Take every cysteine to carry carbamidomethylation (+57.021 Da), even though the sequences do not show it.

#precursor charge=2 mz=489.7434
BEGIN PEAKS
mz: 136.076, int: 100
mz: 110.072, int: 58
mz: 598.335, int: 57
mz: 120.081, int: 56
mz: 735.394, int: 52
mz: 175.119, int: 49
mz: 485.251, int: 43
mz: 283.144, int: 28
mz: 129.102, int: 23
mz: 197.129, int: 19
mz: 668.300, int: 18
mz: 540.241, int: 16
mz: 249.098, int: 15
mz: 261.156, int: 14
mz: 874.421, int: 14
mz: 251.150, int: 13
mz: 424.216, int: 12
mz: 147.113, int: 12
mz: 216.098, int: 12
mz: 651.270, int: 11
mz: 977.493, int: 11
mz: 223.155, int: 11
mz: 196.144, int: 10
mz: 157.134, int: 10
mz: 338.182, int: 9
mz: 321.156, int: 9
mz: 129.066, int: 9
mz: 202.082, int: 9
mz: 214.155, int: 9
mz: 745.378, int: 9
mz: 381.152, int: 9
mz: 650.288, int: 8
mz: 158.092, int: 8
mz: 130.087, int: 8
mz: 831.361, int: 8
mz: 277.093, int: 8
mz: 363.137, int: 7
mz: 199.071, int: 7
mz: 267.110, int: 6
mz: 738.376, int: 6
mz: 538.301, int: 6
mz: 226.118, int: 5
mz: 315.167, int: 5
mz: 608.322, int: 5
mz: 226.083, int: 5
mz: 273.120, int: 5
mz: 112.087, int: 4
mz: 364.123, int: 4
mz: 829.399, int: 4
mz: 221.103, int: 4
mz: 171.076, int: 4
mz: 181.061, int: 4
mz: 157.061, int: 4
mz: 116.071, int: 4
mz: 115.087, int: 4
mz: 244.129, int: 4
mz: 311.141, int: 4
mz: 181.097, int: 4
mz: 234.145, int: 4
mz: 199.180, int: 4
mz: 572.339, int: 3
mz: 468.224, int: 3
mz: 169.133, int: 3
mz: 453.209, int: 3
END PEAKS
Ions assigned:
- 136.076: imm Y
- 110.072: imm H
- 598.335: y4+
- 120.081: imm F
- 735.394: y5+
- 175.119: y1+
- 485.251: y3+
- 283.144: int FY-CO
- 249.098: int EH-H2O
- 251.150: int HL
- 216.098: a2+
- 223.155: int HL-CO
- 338.182: y2+
- 321.156: b5++
- 381.152: b3+
- 158.092: y1-NH3+
- 363.137: b3-H2O+
- 267.110: int EH
- 226.083: b2-H2O+
- 112.087: imm R-NH3
- 364.123: b3-NH3+
- 311.141: int FY
- 468.224: y3-NH3+
Proposed peptide: NEHLFYR
Reliability: near certain
Chemical formula: C45H63N13O12
Calculated mass: 977.4719 Da
Error: +0.3 ppm
Explained intensity: 63%
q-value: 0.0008

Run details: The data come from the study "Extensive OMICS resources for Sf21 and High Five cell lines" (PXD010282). Organisms in this study: Spodoptera frugiperda and Trichoplusia ni. Proteolysis: trypsin. Where isotope peaks gave a fragment's charge, it was converted to its singly charged m/z.